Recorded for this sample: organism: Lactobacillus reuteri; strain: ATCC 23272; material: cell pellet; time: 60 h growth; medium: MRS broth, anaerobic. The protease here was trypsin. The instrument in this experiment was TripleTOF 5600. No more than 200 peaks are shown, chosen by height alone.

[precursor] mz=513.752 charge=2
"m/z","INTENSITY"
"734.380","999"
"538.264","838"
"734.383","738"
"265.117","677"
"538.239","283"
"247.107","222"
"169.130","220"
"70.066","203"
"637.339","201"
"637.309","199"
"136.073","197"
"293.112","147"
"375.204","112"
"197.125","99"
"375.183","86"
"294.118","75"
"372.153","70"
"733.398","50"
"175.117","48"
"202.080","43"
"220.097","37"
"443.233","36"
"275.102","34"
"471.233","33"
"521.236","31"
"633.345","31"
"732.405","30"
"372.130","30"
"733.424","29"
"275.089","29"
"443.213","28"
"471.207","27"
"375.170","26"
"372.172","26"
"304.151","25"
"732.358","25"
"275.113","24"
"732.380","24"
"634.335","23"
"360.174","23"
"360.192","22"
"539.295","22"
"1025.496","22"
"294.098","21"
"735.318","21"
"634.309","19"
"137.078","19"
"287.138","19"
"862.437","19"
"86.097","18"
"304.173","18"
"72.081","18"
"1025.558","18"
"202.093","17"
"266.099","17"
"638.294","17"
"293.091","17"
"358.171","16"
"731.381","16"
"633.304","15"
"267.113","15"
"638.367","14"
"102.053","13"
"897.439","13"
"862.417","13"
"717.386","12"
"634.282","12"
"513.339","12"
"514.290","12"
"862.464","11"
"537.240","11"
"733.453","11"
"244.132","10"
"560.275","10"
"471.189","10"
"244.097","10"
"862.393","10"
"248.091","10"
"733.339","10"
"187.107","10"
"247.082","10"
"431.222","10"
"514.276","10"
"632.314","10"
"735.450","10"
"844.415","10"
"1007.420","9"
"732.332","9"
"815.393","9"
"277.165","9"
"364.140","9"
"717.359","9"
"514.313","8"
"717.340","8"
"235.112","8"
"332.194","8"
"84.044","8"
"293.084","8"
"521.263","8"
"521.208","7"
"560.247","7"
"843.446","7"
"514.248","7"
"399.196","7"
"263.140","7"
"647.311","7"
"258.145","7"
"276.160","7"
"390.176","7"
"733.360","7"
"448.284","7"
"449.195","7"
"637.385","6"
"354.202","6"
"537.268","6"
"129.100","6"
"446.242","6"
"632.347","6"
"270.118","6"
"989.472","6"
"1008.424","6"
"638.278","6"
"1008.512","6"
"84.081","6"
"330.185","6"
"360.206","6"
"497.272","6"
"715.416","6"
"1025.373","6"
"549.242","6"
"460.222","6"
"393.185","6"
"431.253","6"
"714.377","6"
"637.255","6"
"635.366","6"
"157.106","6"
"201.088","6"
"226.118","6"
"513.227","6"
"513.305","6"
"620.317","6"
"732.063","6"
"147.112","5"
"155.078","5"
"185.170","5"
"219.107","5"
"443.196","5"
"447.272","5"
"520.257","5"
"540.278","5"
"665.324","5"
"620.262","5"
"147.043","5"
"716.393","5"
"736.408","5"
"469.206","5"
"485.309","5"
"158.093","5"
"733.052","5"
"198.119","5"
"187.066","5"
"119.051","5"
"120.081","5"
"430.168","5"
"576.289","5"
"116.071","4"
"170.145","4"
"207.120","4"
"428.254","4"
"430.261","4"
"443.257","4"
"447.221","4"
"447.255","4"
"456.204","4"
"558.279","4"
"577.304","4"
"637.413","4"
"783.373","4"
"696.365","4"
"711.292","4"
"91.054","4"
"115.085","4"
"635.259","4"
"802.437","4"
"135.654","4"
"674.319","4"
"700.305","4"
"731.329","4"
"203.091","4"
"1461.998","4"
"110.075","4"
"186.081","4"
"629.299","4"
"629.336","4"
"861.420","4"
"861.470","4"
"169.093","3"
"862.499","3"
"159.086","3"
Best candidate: EYPVYAER, 99%
Molecular formula: C47H67N11O15; Matched intensity: 53%; Protein match: Glyceraldehyde-3-phosphate dehydrogenase (gap, A0A073JNQ8); Position in protein: 73-80; Organism: Limosilactobacillus reuteri; Neutral mass: 1025.489 Da; Order taken from the database: none
Labelled peaks: 538.264 -> y(4) | 734.383 -> y(6) | 265.117 -> a(2) | 169.130 -> int(PV-CO) | 70.066 -> immonium P | 637.339 -> y(5) | 136.073 -> immonium Y | 293.112 -> b(2) | 375.204 -> y(3) | 197.125 -> int(PV) | 372.153 -> b(3)-H2O | 175.117 -> y(1) | 275.102 -> b(2)-H2O | 471.233 -> b(4)-H2O | 521.236 -> y(4)-NH3 | 304.151 -> y(2) | 360.192 -> int(YPV) | 137.078 -> immonium Y 13C | 287.138 -> y(2)-NH3 | 72.081 -> immonium V | 358.171 -> y(3)-NH3 | 102.053 -> a(1) | 897.439 -> y(7) | 634.282 -> b(5)-H2O | 560.275 -> int(PVYAE) | 431.222 -> int(PVYA) | 717.359 -> y(6)-NH3 | 235.112 -> int(YA) | 84.044 -> immonium E-H2O | 263.140 -> int(VY) | 390.176 -> b(3) | 157.106 -> y(1)-H2O | 201.088 -> int(AE) | 620.317 -> y(5)-NH3 | 520.257 -> y(4)-H2O | 716.393 -> y(6)-H2O | 158.093 -> y(1)-NH3